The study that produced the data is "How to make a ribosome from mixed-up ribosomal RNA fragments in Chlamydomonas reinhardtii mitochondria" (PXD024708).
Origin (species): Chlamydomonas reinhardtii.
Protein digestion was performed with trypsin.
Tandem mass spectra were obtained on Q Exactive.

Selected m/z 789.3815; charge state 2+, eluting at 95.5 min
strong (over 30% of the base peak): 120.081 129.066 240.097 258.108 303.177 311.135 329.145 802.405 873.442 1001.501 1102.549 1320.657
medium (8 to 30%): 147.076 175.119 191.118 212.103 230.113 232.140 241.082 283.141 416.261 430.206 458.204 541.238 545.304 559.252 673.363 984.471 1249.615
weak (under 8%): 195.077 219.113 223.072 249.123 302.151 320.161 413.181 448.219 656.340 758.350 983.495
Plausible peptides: {"EQAFTQAEQELAGR": 0.99}
Modified residues: none; Chemical formula: C66H104N20O25; Calculated mass: 1576.7481 Da; Explained intensity: 91%; Bond coverage: 12 of 13; Measured neutral mass: 1576.748 Da; Residues the ladder does not order: E1-Q2
Ions assigned: b3-H2O 311.135; b2-H2O 240.097; y10 1102.549; y8 873.442; b2 258.108; y9 1001.501; y12 1320.657; b3 329.145; y7 802.405; y3 303.177; immonium F 120.081; internal AG 129.066; y2 232.140; y11 1249.615; y6 673.363; y4 416.261; y9-NH3 984.471; b2-NH3 241.082; b5-H2O 559.252; y5 545.304; a2 230.113; b4-H2O 458.204; y1 175.119; internal AF-CO 191.118; internal FT 249.123; internal AFT-H2O 302.151; b7-H2O 758.350; internal QAFT 448.219; y9-H2O 983.495; internal AF 219.113; internal AFT 320.161; y6-NH3 656.340